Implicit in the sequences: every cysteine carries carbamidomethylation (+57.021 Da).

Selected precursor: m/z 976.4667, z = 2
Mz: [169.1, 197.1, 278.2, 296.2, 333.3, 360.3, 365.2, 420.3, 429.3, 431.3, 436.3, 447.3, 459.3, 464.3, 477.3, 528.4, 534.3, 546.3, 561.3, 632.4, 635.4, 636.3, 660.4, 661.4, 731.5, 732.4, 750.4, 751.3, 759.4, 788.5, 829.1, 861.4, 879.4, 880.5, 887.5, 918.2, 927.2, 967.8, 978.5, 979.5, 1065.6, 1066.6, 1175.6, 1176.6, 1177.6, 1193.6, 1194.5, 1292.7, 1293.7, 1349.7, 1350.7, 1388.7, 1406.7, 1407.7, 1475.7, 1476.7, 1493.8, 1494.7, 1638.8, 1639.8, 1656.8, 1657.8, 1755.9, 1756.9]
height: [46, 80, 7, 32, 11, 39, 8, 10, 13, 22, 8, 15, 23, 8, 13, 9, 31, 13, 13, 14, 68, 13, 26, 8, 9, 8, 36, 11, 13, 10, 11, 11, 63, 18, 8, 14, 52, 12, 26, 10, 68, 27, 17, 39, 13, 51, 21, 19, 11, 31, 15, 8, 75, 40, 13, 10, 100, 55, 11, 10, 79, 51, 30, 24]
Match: VPVYSGGVQSVEDTGGSGEK
Match probability: 0.99
Molecular formula: C82H130N22O33; Calculated monoisotopic mass: 1950.9171 Da; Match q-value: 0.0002; Order not fixed by the main ion series: G18-K20
Peak annotations: 1493.8 -> y16, 197.1 -> b2, 1656.8 -> y17, 1406.7 -> y15, 635.4 -> y7, 1065.6 -> y11, 879.4 -> y9, 1494.7 -> y16 M+1, 927.2 -> y19(2+), 1657.8 -> y17 M+1, 1193.6 -> y12, 169.1 -> a2, 1407.7 -> y15 M+1, 1176.6 -> y12-NH3, 750.4 -> y8, 296.2 -> b3, 1349.7 -> y14, 534.3 -> y6, 1755.9 -> y18, 1066.6 -> y11 M+1, 978.5 -> y10, 660.4 -> b7, 1756.9 -> y18 M+1, 459.3 -> b4 or y5-H2O, 431.3 -> a4, 1194.5 -> y12 M+1, 1292.7 -> y13, 880.5 -> y9 M+1, 1175.6 -> y12-H2O, 1350.7 -> y14 M+1, 918.2 -> y19-H2O(2+), 632.4 -> a7, 477.3 -> y5, 1475.7 -> b15 or y16-H2O, 1177.6 -> y12-NH3 M+1, 636.3 -> y7 M+1, 759.4 -> b8, 546.3 -> b5, 967.8 -> precursor-H2O(2+), 861.4 -> y9-H2O, 333.3 -> y3, 1638.8 -> y17-H2O, 1293.7 -> y13 M+1, 751.3 -> y8 M+1, 829.1 -> y17(2+), 979.5 -> y10 M+1, 420.3 -> y4, 731.5 -> a8, 528.4 -> b5-H2O, 661.4 -> b7 M+1, 1388.7 -> y15-H2O, 887.5 -> b9, 278.2 -> b3-H2O

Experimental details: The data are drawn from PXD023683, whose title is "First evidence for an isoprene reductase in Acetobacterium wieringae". An anaerobic enrichment culture dominated by Acetobacterium wieringae (with a minor Comamonas sp.) was grown on H2/bicarbonate with or without isoprene to find proteins involved in isoprene reduction to methylbutene. Label-free comparative metaproteomics of replicate cultures from both conditions was combined with metagenome-assembled genomes. Sample conditions: organism: enrichment culture (Acetobacterium wieringae and Comamonas sp.); material: cells; medium: H2/bicarbonate minimal medium; treatment: isoprene; time: 10 days. The proteins were cleaved with trypsin. Tandem mass spectra were obtained on Orbitrap Fusion Lumos by means of HCD fragmentation. Fragment tolerance: 0.5 m/z.